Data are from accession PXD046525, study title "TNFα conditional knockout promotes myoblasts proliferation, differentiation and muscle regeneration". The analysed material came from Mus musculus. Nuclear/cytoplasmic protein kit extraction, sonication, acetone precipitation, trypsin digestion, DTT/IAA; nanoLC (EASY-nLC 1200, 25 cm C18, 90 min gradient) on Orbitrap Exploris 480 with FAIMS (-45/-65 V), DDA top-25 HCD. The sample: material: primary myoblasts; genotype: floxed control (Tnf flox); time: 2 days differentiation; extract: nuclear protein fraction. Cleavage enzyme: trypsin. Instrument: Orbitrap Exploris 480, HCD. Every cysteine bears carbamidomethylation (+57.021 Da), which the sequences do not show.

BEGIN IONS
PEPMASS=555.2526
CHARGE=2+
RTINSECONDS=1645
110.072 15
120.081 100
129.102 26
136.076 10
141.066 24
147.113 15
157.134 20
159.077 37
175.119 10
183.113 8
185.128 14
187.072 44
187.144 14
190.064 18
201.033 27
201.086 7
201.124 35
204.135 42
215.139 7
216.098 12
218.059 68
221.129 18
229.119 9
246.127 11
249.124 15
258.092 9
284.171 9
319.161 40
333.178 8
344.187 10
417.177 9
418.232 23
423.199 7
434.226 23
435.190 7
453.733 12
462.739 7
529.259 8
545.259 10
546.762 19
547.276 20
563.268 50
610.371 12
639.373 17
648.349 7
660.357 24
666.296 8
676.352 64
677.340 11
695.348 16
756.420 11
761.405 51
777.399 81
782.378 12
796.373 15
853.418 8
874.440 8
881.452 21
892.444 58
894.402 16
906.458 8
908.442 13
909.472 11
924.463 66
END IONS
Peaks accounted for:
147.113  y(1) +K
204.135  y(2) +G
319.161  y(3) +N(+0.98)
418.232  y(4) +V
547.276  y(5) +E
660.357  y(6) +L
761.405  y(7) +T
892.444  y(8) +M
218.059  b(2) +GC
129.102  y(1)-H2O
529.259  y(5)-H2O
874.440  y(8)-H2O
190.064  a(2)
Proposed sequence: GCMTLEVN(+0.98)GK (very strong)
PTMs: deamidation on N8 | Precursor mass error: +1.2 ppm | Share of listed intensity explained: 28% | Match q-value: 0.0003 | Organism: Mus musculus